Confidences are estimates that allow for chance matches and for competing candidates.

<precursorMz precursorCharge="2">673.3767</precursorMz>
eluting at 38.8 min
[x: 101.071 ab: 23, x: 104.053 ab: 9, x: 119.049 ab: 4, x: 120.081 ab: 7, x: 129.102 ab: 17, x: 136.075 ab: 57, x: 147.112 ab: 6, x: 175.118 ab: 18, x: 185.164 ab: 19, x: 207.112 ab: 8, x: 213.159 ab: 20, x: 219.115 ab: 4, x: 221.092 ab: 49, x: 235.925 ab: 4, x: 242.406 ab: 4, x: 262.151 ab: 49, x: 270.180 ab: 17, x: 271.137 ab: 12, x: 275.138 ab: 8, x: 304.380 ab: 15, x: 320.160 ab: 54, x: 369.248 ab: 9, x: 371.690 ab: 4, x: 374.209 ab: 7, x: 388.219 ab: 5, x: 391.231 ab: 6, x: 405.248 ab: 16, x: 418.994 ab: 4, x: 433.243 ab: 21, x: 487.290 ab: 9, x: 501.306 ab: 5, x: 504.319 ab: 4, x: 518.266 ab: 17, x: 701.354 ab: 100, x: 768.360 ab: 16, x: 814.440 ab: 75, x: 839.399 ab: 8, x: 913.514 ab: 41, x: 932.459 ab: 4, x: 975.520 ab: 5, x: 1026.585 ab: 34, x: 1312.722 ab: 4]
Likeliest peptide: YGVLVLPVQDSR - secure, 99%
Calculated mass: 1344.7402 Da
Backbone bonds with an ion: 7 of 11
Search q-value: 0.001
Order not fixed by the main ion series: Y1-G2, P7-D10
Matched peaks:
101.071 Q immonium
136.075 Y immonium
175.118 y1
185.164 VL-CO internal
213.159 VL internal
221.092 b2
262.151 y2
270.180 GVL internal
320.160 b3
369.248 GVLV internal
405.248 a4
433.243 b4
701.354 y6
814.440 y7
913.514 y8
1026.585 y9

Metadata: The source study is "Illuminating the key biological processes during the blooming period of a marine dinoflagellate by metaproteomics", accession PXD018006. The sample comes from Prorocentrum donghaiense. Conditions of this sample: material: cells (field phytoplankton); setting: coastal sea, dinoflagellate bloom area; extract: tryptic peptides, high-pH reversed-phase fraction. Digestion of the proteins employed trypsin. The measurements used Q Exactive HF as the mass spectrometer and HCD for fragmentation.